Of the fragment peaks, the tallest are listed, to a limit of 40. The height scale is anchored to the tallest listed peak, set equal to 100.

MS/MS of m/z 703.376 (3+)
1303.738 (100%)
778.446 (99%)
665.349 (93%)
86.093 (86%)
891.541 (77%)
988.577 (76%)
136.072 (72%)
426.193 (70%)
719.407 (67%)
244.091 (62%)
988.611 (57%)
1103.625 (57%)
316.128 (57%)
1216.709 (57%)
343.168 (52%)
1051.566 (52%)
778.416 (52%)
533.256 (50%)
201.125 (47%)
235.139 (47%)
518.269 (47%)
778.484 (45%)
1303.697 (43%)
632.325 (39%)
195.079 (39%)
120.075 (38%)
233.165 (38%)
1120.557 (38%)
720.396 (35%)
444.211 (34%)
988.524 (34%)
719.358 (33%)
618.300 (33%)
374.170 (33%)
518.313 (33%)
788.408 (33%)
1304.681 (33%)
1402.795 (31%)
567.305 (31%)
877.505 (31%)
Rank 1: GDAVTVYVSGGNPILFELEK
How sure: high
Elemental formula: C96H150N22O31
Calculated monoisotopic mass: 2107.0837 Da
Protein: Eukaryotic translation initiation factor 2D (EIF2D, P41214)
Position in protein: 58-77
Protein's organism: Homo sapiens
Residues whose order the peaks leave open: G1-A3, V6-V8, S9-N12, F16-K20
Fragment assignments: imm. L/I (86.093), b3 (244.091), int SGGN (316.128), b4 (343.168), b5-H2O (426.193), b5 (444.211), y5 (665.349), y6 (778.446), y7 (891.541), y8 (988.577), y12 (1303.697)

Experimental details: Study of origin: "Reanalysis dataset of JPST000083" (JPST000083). This sample is of Homo sapiens origin. Sample conditions: strain: 414C2 induced pluripotent stem cell line; material: cells. Enzymatic digestion was performed using trypsin. Measured on TripleTOF 5600.